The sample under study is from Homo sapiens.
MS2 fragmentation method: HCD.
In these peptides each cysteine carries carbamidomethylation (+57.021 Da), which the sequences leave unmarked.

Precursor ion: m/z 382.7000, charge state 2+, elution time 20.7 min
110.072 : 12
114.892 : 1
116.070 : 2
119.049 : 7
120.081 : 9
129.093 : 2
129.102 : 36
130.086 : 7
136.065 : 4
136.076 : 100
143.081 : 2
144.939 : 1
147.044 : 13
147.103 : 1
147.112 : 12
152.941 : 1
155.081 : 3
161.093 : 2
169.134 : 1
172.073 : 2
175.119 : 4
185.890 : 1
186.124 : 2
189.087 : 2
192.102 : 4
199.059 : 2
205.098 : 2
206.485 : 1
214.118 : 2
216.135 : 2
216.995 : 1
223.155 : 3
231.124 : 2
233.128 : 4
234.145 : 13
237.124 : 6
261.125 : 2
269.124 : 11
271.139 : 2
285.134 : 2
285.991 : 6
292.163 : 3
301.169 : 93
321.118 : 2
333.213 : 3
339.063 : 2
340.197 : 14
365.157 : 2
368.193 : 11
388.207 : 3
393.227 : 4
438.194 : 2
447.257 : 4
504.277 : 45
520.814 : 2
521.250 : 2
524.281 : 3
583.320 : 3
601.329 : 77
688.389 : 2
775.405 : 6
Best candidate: YPGNVSK - 99%
Modifications: none
Chemical formula: C34H53N9O11
Monoisotopic mass: 763.3865 Da
Precursor mass error: -1.3 ppm
Matched intensity: 76%
From protein: DNA polymerase subunit gamma-2 (POLG2, Q9UHN1)
Location: 315-321
Organism: Homo sapiens
Measured neutral mass: 763.385 Da
Residues the ladder does not order: none
Fragment matches: 147.112 y1 +K; 234.145 y2 +S; 333.213 y3 +V; 447.257 y4 +N; 504.277 y5 +G; 601.329 y6 +P; 301.169 y6++; 261.125 b2 +YP; 129.102 y1-H2O; 130.086 y1-NH3; 216.135 y2-H2O; 583.320 y6-H2O; 292.163 y6-H2O++; 233.128 a2; 155.081 int. PG; 172.073 int. GN; 186.124 int. NV-CO; 214.118 int. NV; 269.124 int. PGN; 271.139 int. GNV; 368.193 int. PGNV; 136.076 immonium Y